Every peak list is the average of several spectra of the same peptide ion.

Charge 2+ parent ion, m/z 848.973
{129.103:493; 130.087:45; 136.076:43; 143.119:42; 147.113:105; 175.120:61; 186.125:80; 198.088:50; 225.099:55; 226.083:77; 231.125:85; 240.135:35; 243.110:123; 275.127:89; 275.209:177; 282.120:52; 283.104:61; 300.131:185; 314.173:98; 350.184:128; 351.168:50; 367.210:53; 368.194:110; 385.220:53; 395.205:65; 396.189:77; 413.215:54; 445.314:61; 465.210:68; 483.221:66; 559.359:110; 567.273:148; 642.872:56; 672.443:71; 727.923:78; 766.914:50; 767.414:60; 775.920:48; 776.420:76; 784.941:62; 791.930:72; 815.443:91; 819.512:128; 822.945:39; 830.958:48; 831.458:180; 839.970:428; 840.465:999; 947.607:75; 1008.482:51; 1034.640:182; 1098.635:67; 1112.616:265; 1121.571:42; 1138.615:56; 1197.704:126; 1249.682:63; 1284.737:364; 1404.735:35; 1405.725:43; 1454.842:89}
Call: QNGISYSKFINGLKK
Reliability: very strong
PTMs: none
Cleavages seen: 13 of 14
Protein's organism: Escherichia coli
Order taken from the database: G12-L13
Marked peaks:
| m/z | ion |
|---|---|
| 129.103 | y1-H2O |
| 130.087 | y1-NH3 |
| 136.076 | immonium Y |
| 147.113 | y1 |
| 225.099 | b2-H2O |
| 226.083 | b2-NH3 |
| 243.110 | b2 |
| 275.209 | y2 |
| 282.120 | b3-H2O |
| 283.104 | b3-NH3 |
| 300.131 | b3 |
| 385.220 | a4 |
| 395.205 | b4-H2O |
| 396.189 | b4-NH3 |
| 413.215 | b4 |
| 445.314 | y4 |
| 483.221 | b5-NH3 |
| 559.359 | y5 |
| 642.872 | y11++ |
| 672.443 | y6 |
| 727.923 | y13++ |
| 766.914 | b14-H2O++ |
| 767.414 | b14-NH3++ |
| 775.920 | b14++ |
| 776.420 | b14++ M+1 |
| 784.941 | y14++ |
| 819.512 | y7 |
| 839.970 | precursor-H2O++ |
| 840.465 | precursor-NH3++ |
| 947.607 | y8 |
| 1008.482 | b9-NH3 |
| 1034.640 | y9 |
| 1121.571 | b10-NH3 |
| 1197.704 | y10 |
| 1284.737 | y11 |
| 1404.735 | b13-H2O |
| 1405.725 | b13-NH3 |
| 1454.842 | y13 |

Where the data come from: Organism(s): Escherichia coli. The method of fragmentation was HCD.